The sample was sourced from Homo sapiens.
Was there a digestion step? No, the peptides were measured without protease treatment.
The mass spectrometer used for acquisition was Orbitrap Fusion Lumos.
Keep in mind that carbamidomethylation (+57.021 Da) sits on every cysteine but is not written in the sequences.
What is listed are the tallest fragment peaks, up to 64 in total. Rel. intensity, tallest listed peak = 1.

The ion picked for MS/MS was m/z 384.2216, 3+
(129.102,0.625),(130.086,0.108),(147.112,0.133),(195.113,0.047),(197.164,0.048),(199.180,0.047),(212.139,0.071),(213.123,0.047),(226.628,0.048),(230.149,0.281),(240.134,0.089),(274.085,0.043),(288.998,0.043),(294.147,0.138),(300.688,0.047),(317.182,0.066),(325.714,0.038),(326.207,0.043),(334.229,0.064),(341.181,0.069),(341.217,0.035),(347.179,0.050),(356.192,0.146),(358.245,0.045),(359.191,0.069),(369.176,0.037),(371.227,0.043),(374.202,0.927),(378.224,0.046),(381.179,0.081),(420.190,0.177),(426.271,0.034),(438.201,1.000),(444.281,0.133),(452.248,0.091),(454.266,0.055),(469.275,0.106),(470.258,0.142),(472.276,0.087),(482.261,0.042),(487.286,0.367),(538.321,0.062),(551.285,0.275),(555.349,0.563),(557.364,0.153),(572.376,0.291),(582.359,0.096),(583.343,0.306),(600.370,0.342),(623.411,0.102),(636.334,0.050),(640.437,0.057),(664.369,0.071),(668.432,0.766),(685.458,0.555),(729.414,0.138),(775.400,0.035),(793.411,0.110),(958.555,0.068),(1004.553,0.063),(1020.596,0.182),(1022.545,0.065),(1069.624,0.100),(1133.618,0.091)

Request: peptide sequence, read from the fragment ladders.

The 3+ precursor ion, m/z 384.2216, has neutral mass 1149.643 Da.

y series, reading in from the C-terminus, initial value water plus a proton (19.018):
y1 147.112: +128.094 = K
y2 294.147: +147.035 = M(+15.99)
y3 381.179: +87.032 = S
y4 438.201: +57.022 = G
y5 551.285: +113.084 = L/I
y6 664.369: +113.084 = L/I
y7 793.411: +129.042 = E
y9 1022.545: +229.134 = perhaps K + T (order unknown)
MH+ - last y ion: 128.11 = K

The b ladder begins at 1.007 (a proton) and is read from the N-terminus:
b2 230.149: +229.142 = perhaps K + T (order unknown)
b3 358.245: +128.096 = K
b4 487.286: +129.041 = E
b5 600.370: +113.084 = L/I

Across the two ladders, b 230.149 to the complement of y 1022.545: 101.04 = T

Result: KTKELIGSM[Oxidation]K, 1149.643 Da (calculated). The steps do not tell L from I, so the letters chosen there are not shown by the ladders.

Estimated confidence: firm, 99%
Identified fragments: 129.102 (y1-H2O) | 130.086 (y1-NH3) | 147.112 (y1) | 212.139 (b2-H2O) | 213.123 (b2-NH3) | 230.149 (b2) | 294.147 (y2) | 300.688 (b5^2+) | 317.182 (y3-CH4SO) | 341.181 (TKE-H2O internal) | 341.217 (b3-NH3) | 358.245 (b3) | 359.191 (TKE internal) | 371.227 (KEL internal) | 374.202 (y4-CH4SO) | 381.179 (y3) | 420.190 (y4-H2O) | 438.201 (y4) | 452.248 (y8-H2O^2+) | 469.275 (b4-H2O) | 470.258 (b4-NH3) | 472.276 (TKEL internal) | 487.286 (b4) | 551.285 (y5) | 572.376 (a5) | 582.359 (b5-H2O) | 583.343 (b5-NH3) | 600.370 (b5) | 664.369 (y6) | 729.414 (y7-CH4SO) | 775.400 (y7-H2O) | 793.411 (y7) | 958.555 (y9-CH4SO) | 1022.545 (y9)